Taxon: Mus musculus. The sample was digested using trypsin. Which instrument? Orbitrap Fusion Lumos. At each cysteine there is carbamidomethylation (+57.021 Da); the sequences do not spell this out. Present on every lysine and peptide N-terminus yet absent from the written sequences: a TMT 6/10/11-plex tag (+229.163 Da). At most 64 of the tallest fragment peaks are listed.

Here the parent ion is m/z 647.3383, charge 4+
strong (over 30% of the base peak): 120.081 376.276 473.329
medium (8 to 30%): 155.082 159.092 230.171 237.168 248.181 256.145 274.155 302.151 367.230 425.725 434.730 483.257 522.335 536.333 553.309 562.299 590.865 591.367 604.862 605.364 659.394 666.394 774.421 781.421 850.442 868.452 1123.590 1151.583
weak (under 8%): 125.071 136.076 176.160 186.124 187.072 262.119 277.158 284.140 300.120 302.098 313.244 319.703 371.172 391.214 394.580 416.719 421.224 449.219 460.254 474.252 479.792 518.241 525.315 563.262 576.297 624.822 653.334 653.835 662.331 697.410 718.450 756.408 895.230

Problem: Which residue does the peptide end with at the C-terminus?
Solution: K, lysine.

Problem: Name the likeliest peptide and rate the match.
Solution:
1. HWLDSPWPGFFNVDGEPK (99%)

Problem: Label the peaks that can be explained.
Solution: y2 at 473.329, imm(F) at 120.081, y1 at 376.276, tag ion at 230.171, y2++ at 237.168, b1 at 367.230, b4 at 781.421, b6++ at 483.257, b7 at 1151.583, b5 at 868.452, b2 at 553.309, y4 at 659.394, internal-PG at 155.082, b5-H2O at 850.442, b5-H2O++ at 425.725, internal-PGF at 302.151, b3 at 666.394, y5 at 774.421, a7 at 1123.590, imm(W) at 159.092, b5++ at 434.730, internal-PW-CO at 256.145, internal-PGFFN at 563.262, internal-PW at 284.140, internal-FN at 262.119, b7++ at 576.297, b6-H2O++ at 474.252, b4++ at 391.214, a2 at 525.315, internal-DSP at 300.120, b8++ at 624.822, internal-PGFFNV at 662.331, internal-GE at 187.072, y5-H2O at 756.408, internal-PGFF at 449.219, b2++ at 277.158, b9++ isotope at 653.835, internal-SPW at 371.172, b9++ at 653.334, internal-DGE at 302.098

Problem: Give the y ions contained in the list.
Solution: y1, y2, y4 and y5.